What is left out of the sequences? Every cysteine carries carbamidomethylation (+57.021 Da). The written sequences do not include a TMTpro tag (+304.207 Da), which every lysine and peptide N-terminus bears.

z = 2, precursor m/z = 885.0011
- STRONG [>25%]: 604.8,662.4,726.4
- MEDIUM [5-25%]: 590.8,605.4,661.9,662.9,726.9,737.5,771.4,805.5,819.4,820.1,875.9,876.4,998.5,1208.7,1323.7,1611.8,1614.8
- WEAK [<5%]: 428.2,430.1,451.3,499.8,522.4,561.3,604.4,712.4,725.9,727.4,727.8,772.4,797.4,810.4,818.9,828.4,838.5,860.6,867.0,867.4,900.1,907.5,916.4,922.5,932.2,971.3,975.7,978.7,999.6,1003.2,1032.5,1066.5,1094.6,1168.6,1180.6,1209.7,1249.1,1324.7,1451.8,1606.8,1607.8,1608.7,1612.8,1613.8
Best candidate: KTCPIDQWI [0.99]
Formula: C68[13C]14H131N15[15N]4O21S | Explained intensity: 62% | Backbone bonds with an ion: 7 of 8 | Specificity: one end was not made by the enzyme | Order not fixed by the main ion series: P4-I5
Fragment matches: {"428.2": "y_3-H2O+", "561.3": "y_4+", "604.8": "b_5++", "662.4": "b_6++", "726.4": "b_7++", "737.5": "b_1+", "771.4": "y_6+", "772.4": "y_6+ 13C", "819.4": "b_8++", "838.5": "b_2+", "875.9": "precursor-H2O++", "998.5": "b_3+", "999.6": "b_3+ 13C", "1032.5": "y_8+", "1208.7": "b_5+", "1209.7": "b_5+ 13C", "1323.7": "b_6+", "1324.7": "b_6+ 13C", "1451.8": "b_7+"}

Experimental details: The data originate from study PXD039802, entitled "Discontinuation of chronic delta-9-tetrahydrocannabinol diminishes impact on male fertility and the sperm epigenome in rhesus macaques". The sample under study is from Macaca mulatta. Conditions of this sample: run type: fraction series; material: seminal fluid; mixed conditions: pre-THC, moderate THC, heavy THC and post-discontinuation samples plus pooled reference. The proteins underwent trypsin digestion. Mass spectrometer used: Orbitrap Fusion. Expect fragment mass errors of up to 0.5 m/z.